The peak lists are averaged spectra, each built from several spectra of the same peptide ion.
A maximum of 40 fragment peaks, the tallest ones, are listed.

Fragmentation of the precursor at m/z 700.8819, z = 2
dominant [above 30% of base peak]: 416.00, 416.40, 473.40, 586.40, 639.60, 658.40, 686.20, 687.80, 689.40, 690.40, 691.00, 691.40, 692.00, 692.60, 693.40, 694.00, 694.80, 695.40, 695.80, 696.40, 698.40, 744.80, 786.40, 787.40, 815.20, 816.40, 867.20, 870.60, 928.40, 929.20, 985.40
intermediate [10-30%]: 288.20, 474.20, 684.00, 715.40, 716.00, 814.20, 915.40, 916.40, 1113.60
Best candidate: IMQLEAELGQLR [near certain, 99%]
Intensity explained: 39% | Residues the ladder does not order: I1-L4, L11-R12
Ions assigned:
m/z 288.20: y2
m/z 416.00: y3
m/z 473.40: y4
m/z 474.20: y4 iso1
m/z 586.40: y5
m/z 686.20: b6
m/z 692.00: precursor-H2O^2
m/z 715.40: y6
m/z 786.40: y7
m/z 815.20: b7
m/z 915.40: y8
m/z 928.40: b8
m/z 985.40: b9
m/z 1113.60: b10

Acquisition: Sample source (organism): Danio rerio. How were the ions fragmented? By CID. The fragment scans are low resolution (about ±0.5 m/z).